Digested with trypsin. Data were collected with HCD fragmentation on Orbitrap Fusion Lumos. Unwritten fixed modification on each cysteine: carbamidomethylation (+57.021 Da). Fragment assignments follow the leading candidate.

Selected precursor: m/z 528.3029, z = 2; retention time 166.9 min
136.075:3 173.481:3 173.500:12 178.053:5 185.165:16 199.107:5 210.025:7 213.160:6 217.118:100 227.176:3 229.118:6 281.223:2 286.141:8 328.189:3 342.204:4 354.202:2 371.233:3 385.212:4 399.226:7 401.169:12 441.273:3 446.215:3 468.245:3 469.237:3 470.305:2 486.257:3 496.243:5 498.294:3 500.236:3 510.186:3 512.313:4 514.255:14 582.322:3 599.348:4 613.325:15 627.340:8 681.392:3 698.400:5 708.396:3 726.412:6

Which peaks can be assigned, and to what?
- 185.17: a2
- 199.11: y2-H2O
- 213.16: b2
- 217.12: y2
- 227.18: int(LL)
- 229.12: int(ID)
- 286.14: int(IDG)
- 328.19: b3
- 342.20: int(LDL)
- 385.21: b4
- 399.23: int(IDGL)
- 401.17: int(DGLD)
- 498.29: b5
- 613.33: b6
- 708.40: b7-H2O
- 726.41: b7

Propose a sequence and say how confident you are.
VIDGLDLLPT (confidence 99%)

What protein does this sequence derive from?
N-acetylgalactosamine-6-sulfatase (Galns, Q571E4), residues 360 to 369.